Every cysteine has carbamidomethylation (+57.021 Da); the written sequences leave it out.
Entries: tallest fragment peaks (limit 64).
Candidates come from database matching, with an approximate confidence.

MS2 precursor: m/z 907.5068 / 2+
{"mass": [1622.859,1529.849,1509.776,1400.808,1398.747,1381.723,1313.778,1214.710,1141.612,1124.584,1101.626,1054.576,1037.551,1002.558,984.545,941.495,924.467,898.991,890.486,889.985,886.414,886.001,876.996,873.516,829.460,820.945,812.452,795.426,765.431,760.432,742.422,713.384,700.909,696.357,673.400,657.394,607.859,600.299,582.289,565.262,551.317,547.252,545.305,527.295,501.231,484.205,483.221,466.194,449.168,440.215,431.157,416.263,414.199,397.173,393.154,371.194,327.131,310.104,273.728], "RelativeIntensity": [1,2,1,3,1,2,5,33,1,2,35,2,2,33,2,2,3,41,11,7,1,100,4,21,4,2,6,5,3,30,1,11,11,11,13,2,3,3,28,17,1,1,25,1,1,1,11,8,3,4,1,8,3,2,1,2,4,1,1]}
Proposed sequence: [Carbamyl]-LQESVIVEISKEQIR
Confidence: 80%
Fragment assignments: y3 +QIR = 416.263; y4 +E = 545.305; y5 +K = 673.400; y6 +S = 760.432; y7 +I = 873.516; y8 +E = 1002.558; y9 +V = 1101.626; y9^2+ = 551.317; y10 +I = 1214.710; y10^2+ = 607.859; y11 +V = 1313.778; y11^2+ = 657.394; y12 +S = 1400.808; y12^2+ = 700.909; y13 +E = 1529.849; y13^2+ = 765.431; y14^2+ +Q = 829.460; b3 +[Carbamyl]-LQE = 414.199; b4 +S = 501.231; b5 +V = 600.299; b6 +I = 713.384; b7 +V = 812.452; b8 +E = 941.495; b9 +I = 1054.576; b10 +S = 1141.612; b12 +KE = 1398.747; y4-18 = 527.295; y6-18 = 742.422; y8-18 = 984.545; y14-17^2+ = 820.945; b3-17 = 397.173; b4-18 = 483.221; b4-17 = 484.205; b5-18 = 582.289; b6-17 = 696.357; b7-17 = 795.426; b8-17 = 924.467; b9-17 = 1037.551; b10-17 = 1124.584; b12-17 = 1381.723; b13-17 = 1509.776; b14-17 = 1622.859; prec-17^2+ = 898.991; int EQI = 371.194

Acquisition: Digestion protease: trypsin. Setup: LTQ Orbitrap, CID.